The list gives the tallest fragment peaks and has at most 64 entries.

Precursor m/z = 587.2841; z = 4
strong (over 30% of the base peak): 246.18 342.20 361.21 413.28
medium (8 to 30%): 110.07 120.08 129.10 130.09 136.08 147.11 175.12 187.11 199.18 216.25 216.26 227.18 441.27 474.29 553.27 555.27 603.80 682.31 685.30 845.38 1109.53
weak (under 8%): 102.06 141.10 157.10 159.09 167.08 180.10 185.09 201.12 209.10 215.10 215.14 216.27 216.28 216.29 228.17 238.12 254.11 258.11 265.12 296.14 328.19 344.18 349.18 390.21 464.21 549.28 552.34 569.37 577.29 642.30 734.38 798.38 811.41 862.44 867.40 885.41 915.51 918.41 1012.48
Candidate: AHSLM(ox)ELSPSAPPGGSPHLDSSR
Conf.: 99%
Mods: oxidation on M5
Theoretical neutral mass: 2345.1070 Da
Matched intensity: 17%
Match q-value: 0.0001
Taxon: Homo sapiens
Precursor neutral mass: 2345.107 Da
Order not shown by the fragments: A1-H2, L4-E6, P9-A11, G14-S16, P17-H18
Annotated peaks: immonium E = 102.06, immonium H = 110.07, y1+ = 175.12, b2+ = 209.10, b3+ = 296.14, y3+ = 349.18, y4+ = 464.21, y11++ = 555.27, y5+ = 577.29, y12++ = 603.80, b6+ = 685.30, b7-CH4SO+ = 734.38, b7+ = 798.38, y7+ = 811.41, b8-H2O+ = 867.40, b8+ = 885.41, y10+ = 1012.48, y11+ = 1109.53
Further peaks fit a co-eluting peptide: FAQHGTFEYEYSQR (3+), giving y3+ = 390.21, y4+ = 553.27, b6+ = 642.30, y5+ = 682.31, y6+ = 845.38, b8+ = 918.41

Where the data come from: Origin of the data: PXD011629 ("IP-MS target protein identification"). Monoclonal antibodies were used to immunoprecipitate their target proteins from cell culture extracts, maize or zebrafish tissue lysates. The specific bands, identified by comparison with a negative antibody control on SDS-PAGE and Western blot, were excised and analysed by LC-MS/MS to identify the antigen. Experimental condition: material: SDS-PAGE gel band of immunoprecipitate; treatment: immunoprecipitation with monoclonal antibody; extract: antibody pull-down, in-gel digest. Enzyme used for proteolysis: trypsin. Spectra were acquired by HCD fragmentation.